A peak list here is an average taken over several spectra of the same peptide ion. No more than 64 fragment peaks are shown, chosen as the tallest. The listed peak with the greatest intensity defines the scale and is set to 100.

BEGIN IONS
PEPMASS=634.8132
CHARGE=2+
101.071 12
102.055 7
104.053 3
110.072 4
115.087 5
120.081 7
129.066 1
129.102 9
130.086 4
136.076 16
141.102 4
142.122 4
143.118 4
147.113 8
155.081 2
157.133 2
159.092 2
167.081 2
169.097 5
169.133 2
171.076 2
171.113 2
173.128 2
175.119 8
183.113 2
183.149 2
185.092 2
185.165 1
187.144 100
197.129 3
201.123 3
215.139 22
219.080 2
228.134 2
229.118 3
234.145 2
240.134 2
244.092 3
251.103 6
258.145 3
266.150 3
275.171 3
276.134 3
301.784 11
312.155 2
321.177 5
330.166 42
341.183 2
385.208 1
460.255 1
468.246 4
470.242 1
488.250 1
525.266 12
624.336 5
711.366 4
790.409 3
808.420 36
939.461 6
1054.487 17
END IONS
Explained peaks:
104.053: imm(M)
120.081: imm(F)
129.102: y(1)-H2O
130.086: y(1)-NH3
147.113: y(1)
167.081: internal PS-H2O
185.092: internal PS
187.144: a(2)
197.129: b(2)-H2O
201.123: internal ID-CO
215.139: b(2)
229.118: internal ID
234.145: y(2)
312.155: b(3)-H2O
321.177: y(3)
330.166: b(3)
341.183: internal PSVG
468.246: y(4)
488.250: internal PSVGF
525.266: y(5)
624.336: y(6)
711.366: y(7)
790.409: y(8)-H2O
808.420: y(8)
939.461: y(9)
1054.487: y(10)
Best hit: TIDMPSVGFSSK (firm, 99%)
Modified residues: none | Molecular formula: C55H89N13O19S | Theoretical neutral mass: 1267.6118 Da | Matched intensity: 70%

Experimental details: Organism: Escherichia coli. Fragmented using HCD.